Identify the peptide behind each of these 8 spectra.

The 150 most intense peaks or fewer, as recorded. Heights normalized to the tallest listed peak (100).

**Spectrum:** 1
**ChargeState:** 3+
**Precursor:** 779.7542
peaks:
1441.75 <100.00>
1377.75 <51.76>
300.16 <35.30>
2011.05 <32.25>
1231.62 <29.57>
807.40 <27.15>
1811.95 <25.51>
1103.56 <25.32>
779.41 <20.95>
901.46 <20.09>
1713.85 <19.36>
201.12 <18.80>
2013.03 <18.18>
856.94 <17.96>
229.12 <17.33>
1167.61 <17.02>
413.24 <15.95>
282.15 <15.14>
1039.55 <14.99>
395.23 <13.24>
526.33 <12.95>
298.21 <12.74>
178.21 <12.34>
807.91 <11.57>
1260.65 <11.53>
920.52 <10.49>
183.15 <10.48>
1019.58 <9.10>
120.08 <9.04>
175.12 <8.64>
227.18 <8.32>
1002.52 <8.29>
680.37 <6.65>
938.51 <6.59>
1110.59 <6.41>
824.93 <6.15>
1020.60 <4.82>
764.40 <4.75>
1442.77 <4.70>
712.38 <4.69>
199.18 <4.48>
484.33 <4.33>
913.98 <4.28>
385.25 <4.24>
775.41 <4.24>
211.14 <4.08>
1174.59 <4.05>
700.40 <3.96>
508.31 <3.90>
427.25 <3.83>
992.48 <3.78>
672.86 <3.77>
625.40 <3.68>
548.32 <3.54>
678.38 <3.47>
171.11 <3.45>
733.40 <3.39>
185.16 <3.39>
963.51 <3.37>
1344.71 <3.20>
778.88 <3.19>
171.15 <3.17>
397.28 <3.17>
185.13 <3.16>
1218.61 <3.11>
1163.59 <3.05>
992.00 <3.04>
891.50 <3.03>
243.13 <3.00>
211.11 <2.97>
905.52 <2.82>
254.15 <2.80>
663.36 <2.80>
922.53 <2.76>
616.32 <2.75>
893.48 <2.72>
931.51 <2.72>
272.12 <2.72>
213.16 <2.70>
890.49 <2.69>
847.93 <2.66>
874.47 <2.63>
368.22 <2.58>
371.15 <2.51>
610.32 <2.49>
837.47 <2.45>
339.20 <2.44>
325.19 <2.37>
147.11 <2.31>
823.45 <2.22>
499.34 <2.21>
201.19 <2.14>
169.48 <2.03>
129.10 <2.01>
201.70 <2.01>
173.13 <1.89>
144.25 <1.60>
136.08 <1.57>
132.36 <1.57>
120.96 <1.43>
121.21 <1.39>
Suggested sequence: EVALLVVGDPLGATTHTDM(ox)LLR (99%)
Assignments:
- y1 +R, 175.12
- y4 +M(ox)LL, 548.32
- y5 +D, 663.36
- y6 +T, 764.40
- y7 +H, 901.46
- y8 +T, 1002.52
- y9 +T, 1103.56
- y10 +A, 1174.59
- y11 +G, 1231.62
- y11 2+, 616.32
- y12 +L, 1344.71
- y12 2+, 672.86
- y13 +P, 1441.75
- y15 2+ +GD, 807.40
- y16 2+ +V, 856.94
- y17 +V, 1811.95
- b2 +EV, 229.12
- b3 +A, 300.16
- b4 +L, 413.24
- b5 +L, 526.33
- b6 +V, 625.40
- y4-CH4SO, 484.33
- y6-CH4SO, 700.40
- y8-CH4SO, 938.51
- y9-CH4SO, 1039.55
- y10-CH4SO, 1110.59
- y11-CH4SO, 1167.61
- y13-CH4SO, 1377.75
- y13-H2O 2+, 712.38
- y15-CH4SO 2+, 775.41
- y16-H2O 2+, 847.93
- b2-H2O, 211.11
- b3-H2O, 282.15
- b4-H2O, 395.23
- b5-H2O, 508.31
- a2, 201.12
- a4, 385.25
- int(VA), 171.11
- int(PL-CO), 183.15
- int(AL), 185.13
- int(LV-CO), 185.16
- int(LL-CO), 199.18
- int(PL), 211.14
- int(LV), 213.16
- int(LL), 227.18
- int(VGD), 272.12
- int(ALL), 298.21
- int(PLGA), 339.20
- int(VALL), 397.28

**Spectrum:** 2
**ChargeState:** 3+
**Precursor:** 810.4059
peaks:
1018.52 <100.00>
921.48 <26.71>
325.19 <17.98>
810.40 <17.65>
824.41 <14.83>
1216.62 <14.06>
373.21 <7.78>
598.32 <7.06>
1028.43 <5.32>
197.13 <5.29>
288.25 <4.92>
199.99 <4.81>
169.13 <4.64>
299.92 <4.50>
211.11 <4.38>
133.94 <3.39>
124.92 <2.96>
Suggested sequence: NC(cam)GEITITPVQPTPPPEPQPEK (90%)
Assignments:
- y3 +PEK, 373.21
- y5 +PQ, 598.32
- y7 +PE, 824.41
- y8 +P, 921.48
- y9 +P, 1018.52
- y11 +PT, 1216.62
- parent 3+, 810.40
- int(PV-CO), 169.13
- int(PV), 197.13
- int(PVQ), 325.19

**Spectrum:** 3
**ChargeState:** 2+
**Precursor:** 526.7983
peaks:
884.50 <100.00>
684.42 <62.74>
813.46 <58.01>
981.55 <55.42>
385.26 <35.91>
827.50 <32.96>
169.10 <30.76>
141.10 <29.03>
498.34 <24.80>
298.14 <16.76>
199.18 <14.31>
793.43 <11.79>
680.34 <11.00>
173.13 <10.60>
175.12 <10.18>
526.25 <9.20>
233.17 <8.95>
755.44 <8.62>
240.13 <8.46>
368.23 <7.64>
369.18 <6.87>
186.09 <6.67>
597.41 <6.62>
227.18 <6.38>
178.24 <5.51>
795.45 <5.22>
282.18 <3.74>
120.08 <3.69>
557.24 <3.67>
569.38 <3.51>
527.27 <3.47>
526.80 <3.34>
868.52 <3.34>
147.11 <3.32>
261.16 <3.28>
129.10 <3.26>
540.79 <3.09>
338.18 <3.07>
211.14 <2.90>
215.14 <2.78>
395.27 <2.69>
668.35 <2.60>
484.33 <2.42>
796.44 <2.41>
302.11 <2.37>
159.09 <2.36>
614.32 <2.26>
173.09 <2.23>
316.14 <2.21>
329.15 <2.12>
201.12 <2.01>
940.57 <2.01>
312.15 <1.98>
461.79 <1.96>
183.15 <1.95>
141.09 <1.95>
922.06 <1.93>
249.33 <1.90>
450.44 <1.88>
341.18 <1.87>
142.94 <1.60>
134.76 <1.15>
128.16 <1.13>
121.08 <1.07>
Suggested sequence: APAEWLPIR (99%)
Assignments:
- y1 +R, 175.12
- y3 +PI, 385.26
- y4 +L, 498.34
- y5 +W, 684.42
- y6 +E, 813.46
- y7 +A, 884.50
- y8 +P, 981.55
- b2 +AP, 169.10
- b3 +A, 240.13
- b4 +E, 369.18
- b6 +WL, 668.35
- y3-NH3, 368.23
- y6-H2O, 795.45
- y6-NH3, 796.44
- a2, 141.10
- a4, 341.18
- parent 2+, 526.80
- int(LP-CO), 183.15
- int(LP), 211.14
- int(PAE), 298.14
- imm W, 159.09

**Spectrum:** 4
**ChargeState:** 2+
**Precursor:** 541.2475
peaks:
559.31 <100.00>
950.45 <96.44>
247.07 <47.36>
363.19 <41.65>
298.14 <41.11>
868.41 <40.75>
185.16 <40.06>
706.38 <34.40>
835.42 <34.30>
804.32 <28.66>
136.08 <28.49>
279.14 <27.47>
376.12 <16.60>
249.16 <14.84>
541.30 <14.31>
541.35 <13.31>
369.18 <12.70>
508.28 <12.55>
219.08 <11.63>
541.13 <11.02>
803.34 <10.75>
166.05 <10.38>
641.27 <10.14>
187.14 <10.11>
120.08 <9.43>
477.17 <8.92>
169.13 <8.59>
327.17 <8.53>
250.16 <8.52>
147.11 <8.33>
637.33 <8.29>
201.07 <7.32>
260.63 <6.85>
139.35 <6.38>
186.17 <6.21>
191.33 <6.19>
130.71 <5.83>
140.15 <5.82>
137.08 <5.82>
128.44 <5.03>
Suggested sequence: MDEFPVSEK (99%)
Assignments:
- y1 +K, 147.11
- y3 +SE, 363.19
- y5 +PV, 559.31
- y6 +F, 706.38
- y7 +E, 835.42
- y8 +D, 950.45
- b2 +MD, 247.07
- b3 +E, 376.12
- a2, 219.08
- imm F, 120.08

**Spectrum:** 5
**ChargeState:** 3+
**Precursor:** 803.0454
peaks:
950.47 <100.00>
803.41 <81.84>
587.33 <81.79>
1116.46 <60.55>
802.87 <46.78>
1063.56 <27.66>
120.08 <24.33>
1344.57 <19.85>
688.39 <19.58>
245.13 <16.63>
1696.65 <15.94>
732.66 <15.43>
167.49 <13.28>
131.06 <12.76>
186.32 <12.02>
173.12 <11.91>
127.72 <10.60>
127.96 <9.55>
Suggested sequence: YRPDGPDGEEVEIDFTPPFAR (90%)
Assignments:
- y5, 587.33
- y6 +T, 688.39
- y8 +DF, 950.47
- y9 +I, 1063.56
- b10, 1116.46
- b12 +VE, 1344.57
- imm F, 120.08

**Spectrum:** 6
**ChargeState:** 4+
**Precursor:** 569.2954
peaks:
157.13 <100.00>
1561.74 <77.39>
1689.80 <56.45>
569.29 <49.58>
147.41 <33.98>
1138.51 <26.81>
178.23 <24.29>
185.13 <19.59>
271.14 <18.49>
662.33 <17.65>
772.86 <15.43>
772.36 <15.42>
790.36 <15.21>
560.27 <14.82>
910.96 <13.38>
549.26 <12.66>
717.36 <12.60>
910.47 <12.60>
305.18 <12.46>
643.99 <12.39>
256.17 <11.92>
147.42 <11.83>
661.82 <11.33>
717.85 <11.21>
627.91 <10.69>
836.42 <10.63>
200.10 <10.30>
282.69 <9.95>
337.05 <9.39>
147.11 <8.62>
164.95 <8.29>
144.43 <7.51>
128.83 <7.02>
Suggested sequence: AIAAQLQQQNSSLHDINHSAK (90%)
Assignments:
- y1 +K, 147.11
- y3 +SA, 305.18
- y12 2+, 661.82
- y16 2+, 910.47
- b2 +AI, 185.13
- b3 +A, 256.17
- y14-NH3, 1561.74
- y15-NH3, 1689.80
- a2, 157.13
- parent 4+, 569.29
- int(AQ), 200.10
- int(AAQ), 271.14

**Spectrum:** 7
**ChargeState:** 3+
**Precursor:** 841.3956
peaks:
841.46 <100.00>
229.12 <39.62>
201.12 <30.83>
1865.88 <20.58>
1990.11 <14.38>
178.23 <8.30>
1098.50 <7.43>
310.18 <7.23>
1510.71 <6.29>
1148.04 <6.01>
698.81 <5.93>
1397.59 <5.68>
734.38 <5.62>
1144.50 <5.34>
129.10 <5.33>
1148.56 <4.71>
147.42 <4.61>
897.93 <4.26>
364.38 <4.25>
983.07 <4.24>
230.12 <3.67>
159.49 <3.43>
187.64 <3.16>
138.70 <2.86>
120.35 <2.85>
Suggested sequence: VEVSNQAEGVLHDTETKMDEYK (90%)
Assignments:
- y2 +YK, 310.18
- y9, 1144.50
- y11 2+ +HD, 698.81
- y15 2+, 897.93
- y16 +A, 1865.88
- b2 +VE, 229.12
- y1-H2O, 129.10
- b20-NH3 2+, 1098.50
- a2, 201.12

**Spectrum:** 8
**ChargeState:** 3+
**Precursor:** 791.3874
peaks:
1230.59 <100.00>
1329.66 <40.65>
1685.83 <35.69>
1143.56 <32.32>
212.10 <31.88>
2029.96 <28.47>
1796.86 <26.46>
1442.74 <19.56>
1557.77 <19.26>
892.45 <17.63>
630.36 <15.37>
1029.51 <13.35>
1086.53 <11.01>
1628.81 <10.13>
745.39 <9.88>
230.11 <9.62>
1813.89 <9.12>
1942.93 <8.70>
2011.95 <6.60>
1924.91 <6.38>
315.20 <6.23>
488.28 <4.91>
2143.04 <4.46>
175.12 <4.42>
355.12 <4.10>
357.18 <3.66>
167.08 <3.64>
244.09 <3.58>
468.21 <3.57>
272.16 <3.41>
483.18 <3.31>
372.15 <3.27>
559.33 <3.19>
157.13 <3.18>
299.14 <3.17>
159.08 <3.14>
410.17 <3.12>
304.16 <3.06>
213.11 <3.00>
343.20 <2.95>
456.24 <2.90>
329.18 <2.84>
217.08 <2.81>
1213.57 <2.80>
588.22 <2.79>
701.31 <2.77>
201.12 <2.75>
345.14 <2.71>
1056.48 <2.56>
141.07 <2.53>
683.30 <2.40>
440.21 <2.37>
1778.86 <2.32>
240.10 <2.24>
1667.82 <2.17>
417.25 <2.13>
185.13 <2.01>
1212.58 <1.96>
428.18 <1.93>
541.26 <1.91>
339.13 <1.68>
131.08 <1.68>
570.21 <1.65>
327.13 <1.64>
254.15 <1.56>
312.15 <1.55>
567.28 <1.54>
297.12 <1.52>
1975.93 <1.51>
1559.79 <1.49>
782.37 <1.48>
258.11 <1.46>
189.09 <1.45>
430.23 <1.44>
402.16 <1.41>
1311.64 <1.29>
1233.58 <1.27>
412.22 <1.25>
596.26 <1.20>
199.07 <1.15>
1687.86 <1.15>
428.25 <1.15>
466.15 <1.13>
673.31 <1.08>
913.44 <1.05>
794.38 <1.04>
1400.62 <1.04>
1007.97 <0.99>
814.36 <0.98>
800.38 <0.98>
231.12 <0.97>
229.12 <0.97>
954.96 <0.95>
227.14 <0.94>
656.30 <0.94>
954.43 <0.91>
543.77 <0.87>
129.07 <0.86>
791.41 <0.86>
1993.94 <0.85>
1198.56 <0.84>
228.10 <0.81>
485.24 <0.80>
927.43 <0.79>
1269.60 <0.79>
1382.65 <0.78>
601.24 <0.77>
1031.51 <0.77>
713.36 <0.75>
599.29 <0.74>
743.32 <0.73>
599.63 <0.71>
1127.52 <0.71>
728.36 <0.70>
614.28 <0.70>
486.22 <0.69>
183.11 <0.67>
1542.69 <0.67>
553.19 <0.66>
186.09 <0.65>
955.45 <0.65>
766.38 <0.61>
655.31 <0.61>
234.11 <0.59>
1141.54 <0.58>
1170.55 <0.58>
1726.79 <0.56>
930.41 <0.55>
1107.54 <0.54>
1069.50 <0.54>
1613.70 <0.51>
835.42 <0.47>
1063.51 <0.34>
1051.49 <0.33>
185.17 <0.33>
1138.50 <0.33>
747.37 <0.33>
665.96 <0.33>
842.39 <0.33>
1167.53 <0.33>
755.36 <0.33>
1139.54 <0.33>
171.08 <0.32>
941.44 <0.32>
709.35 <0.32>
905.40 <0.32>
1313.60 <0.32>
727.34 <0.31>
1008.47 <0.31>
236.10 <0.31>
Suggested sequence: ASALSEQGADLVSGGHFDAAAIER (99%)
Assignments:
- y1 +R, 175.12
- y2 +E, 304.16
- y3 +I, 417.25
- y4 +A, 488.28
- y6 +AA, 630.36
- y7 +D, 745.39
- y8 +F, 892.45
- y9 +H, 1029.51
- y10 +G, 1086.53
- y10 2+, 543.77
- y11 +G, 1143.56
- y12 +S, 1230.59
- y13 +V, 1329.66
- y14 +L, 1442.74
- y15 +D, 1557.77
- y16 +A, 1628.81
- y17 +G, 1685.83
- y18 +Q, 1813.89
- y19 +E, 1942.93
- y20 +S, 2029.96
- y21 +L, 2143.04
- y22 2+ +A, 1107.54
- b2 +AS, 159.08
- b3 +A, 230.11
- b4 +L, 343.20
- b5 +S, 430.23
- b10, 930.41
- y7-NH3, 728.36
- y10-NH3, 1069.50
- y12-NH3, 1213.57
- y13-H2O, 1311.64
- y14-NH3 2+, 713.36
- y17-H2O, 1667.82
- y18-NH3, 1796.86
- y19-H2O, 1924.91
- y20-H2O, 2011.95
- y21-NH3 2+, 1063.51
- b2-H2O, 141.07
- b3-H2O, 212.10
- b5-H2O, 412.22
- b6-H2O, 541.26
- b13-NH3, 1212.58
- b14-NH3, 1269.60
- a2, 131.08
- a4, 315.20
- int(GA), 129.07
- int(AL-CO), 157.13
- int(LS-H2O), 183.11
- int(AL), 185.13
- int(QG), 186.09
- int(SE-CO), 189.09
- int(SE-H2O), 199.07
- int(LS), 201.12
- int(SE), 217.08
- int(DL), 229.12
- int(EQ-H2O), 240.10
- int(GAD), 244.09
- int(SAL-H2O), 254.15
- int(EQ), 258.11
- int(SAL), 272.16
- int(SEQ-H2O), 327.13
- int(SEQ), 345.14
- int(GADL), 357.18
- int(QGAD), 372.15
- int(SEQG), 402.16
- b3-H2O M+1, 213.11
- b3 M+1, 231.12

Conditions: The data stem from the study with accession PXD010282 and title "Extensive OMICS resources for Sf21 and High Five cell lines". The study covers Spodoptera frugiperda and Trichoplusia ni. The proteins underwent trypsin digestion. The peak lists were processed by MaxQuant, which moves fragments of known charge to their 1+ m/z.